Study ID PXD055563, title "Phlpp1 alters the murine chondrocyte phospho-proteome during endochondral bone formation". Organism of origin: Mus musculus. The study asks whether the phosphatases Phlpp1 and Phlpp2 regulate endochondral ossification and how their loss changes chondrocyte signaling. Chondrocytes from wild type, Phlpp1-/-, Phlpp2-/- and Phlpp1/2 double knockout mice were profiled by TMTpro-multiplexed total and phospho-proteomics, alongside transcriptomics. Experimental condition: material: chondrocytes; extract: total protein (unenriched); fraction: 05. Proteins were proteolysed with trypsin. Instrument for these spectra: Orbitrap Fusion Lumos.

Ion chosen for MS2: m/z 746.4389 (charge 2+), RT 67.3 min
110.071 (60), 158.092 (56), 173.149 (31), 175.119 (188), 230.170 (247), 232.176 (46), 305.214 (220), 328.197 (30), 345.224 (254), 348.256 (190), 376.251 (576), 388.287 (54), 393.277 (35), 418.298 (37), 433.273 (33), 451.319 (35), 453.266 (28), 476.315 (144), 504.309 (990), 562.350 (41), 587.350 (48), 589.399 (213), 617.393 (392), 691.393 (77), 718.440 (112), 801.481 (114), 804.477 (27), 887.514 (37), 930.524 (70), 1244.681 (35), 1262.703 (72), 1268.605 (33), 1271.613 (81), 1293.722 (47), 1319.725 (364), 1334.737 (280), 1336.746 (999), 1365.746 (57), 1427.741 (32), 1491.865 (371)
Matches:
#1 (+304.21)-KEELTLEGIR (high)
Chemical formula: C59[13C]7H115N15[15N]2O21; Bonds covered: 6 of 9; From protein: Eukaryotic initiation factor 4A-I (Eif4a1, P60843); Residues: 238-247; Neutral mass: 1490.863 Da
Annotation:
m/z 158.092: y1-NH3
m/z 175.119: y1
m/z 305.214: whole tag
m/z 328.197: y3-NH3
m/z 345.224: y3
m/z 453.266: b5^2+
m/z 562.350: b2
m/z 587.350: y5
m/z 691.393: b3
m/z 801.481: y7
m/z 804.477: b4
m/z 887.514: b5-H2O
m/z 930.524: y8
m/z 1491.865: p